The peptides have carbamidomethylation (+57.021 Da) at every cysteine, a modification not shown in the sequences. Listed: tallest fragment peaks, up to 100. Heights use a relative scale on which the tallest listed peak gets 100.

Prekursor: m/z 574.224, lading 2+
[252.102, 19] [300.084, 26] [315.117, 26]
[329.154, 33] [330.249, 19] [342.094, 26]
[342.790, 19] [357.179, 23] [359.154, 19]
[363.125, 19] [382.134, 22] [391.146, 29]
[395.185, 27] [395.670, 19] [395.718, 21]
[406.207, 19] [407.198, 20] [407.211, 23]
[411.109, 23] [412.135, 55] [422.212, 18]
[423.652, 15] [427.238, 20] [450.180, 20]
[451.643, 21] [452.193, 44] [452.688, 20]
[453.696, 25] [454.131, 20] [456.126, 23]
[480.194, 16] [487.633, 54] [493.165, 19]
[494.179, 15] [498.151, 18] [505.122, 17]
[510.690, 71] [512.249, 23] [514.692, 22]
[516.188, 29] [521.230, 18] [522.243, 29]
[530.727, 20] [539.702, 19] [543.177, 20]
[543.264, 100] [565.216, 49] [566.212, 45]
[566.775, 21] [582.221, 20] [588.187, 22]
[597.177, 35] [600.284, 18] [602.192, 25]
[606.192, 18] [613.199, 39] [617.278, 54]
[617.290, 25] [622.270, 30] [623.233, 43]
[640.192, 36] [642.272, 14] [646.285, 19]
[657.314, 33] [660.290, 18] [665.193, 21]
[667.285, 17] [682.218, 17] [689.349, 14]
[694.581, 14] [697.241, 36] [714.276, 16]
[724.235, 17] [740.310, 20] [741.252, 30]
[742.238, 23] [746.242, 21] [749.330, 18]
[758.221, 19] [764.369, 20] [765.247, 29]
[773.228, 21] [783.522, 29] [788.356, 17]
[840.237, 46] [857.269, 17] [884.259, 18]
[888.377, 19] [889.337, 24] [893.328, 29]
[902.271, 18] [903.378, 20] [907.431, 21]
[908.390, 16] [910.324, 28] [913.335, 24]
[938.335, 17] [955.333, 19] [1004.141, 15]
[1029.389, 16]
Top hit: EDDMNHCVK, probability 0.99
Mods: only the fixed ones
Molecular formula: C44H70N14O18S2
Calculated monoisotopic mass: 1146.4434 Da
Share of listed intensity explained: 17%
Bond coverage: 6 of 8
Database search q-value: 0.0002
Measured neutral mass: 1146.433 Da
Stretches of unproven order: E1-D2, V8-K9
Peak labels:
543.264	y4
565.216	p-H2O 2+
452.193	y7 2+
329.154	y5 2+
657.314	y5
342.094	b3-H2O
742.238	b6
451.643	b7 2+
903.378	y7
406.207	y3
902.271	b7
884.259	b7-H2O
724.235	b6-H2O
788.356	y6

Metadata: Recorded for this sample: organism: Macaca fascicularis; material: sperm. Proteolysis was carried out with trypsin. Recorded on timsTOF Pro.